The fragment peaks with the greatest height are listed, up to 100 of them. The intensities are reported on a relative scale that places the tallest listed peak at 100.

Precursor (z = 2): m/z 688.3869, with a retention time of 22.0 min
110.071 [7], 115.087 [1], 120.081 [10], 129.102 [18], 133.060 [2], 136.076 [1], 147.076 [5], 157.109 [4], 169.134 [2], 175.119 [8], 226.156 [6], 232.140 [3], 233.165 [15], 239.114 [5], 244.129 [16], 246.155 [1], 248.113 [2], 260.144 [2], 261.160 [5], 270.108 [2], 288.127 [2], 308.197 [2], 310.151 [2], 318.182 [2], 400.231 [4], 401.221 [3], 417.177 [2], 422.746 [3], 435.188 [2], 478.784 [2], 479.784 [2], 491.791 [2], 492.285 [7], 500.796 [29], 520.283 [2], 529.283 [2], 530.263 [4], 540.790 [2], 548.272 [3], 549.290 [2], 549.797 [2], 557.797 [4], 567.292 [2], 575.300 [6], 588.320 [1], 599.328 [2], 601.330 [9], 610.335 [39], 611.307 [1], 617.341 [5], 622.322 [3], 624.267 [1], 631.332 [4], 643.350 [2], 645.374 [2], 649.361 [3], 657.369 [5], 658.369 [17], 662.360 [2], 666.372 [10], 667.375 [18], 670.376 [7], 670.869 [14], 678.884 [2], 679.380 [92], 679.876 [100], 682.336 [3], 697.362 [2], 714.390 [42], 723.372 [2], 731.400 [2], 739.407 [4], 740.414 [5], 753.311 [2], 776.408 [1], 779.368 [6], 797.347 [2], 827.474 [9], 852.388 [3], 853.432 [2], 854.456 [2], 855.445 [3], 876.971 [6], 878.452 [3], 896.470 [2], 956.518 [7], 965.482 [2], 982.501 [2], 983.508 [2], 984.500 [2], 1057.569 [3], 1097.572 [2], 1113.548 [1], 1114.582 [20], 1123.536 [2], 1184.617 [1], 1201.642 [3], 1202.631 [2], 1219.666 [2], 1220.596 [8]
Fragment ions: 175.12 is y1 +R, 246.16 is y2 +A, 575.30 is y5 +PTM, 731.40 is y6 +R, 500.80 is y8(2+) +LR, 261.16 is b2 +FL, 645.37 is b5 +DLR, 1201.64 is b10, 601.33 is b10(2+), 157.11 is y1-18, 491.79 is y8-18(2+), 492.29 is y8-17(2+), 549.80 is y9-17(2+), 1184.62 is b10-17, 233.17 is a2, 679.38 is precursor-18(2+), 679.88 is precursor-17(2+), 120.08 is F immonium
Candidate peptides:
- FLDLRRPTMAR, 99%
Chemical formula: C60H102N20O15S
Error: +2.8 ppm
Intensity explained: 42%
Backbone bonds with an ion: 6 of 10
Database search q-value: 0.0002
Protein match: Aspartate--tRNA(Asp/Asn) ligase (aspS, B2UKU7)
Location: 135-145
Taxon: Akkermansia muciniphila
Measured neutral mass: 1374.759 Da
Order not fixed by the main ion series: F1-L2, L4-R5, P7-M9

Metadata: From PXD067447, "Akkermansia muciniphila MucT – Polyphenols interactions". The sample was obtained from Akkermansia muciniphila ATCC BAA-835. Sample conditions: strain: MucT (ATCC BAA-835); material: cells; medium: basal medium; treatment: vehicle control; time: 21 h. Cleaved with trypsin. Instrument used: Orbitrap Exploris 480. Fragmentation used: HCD.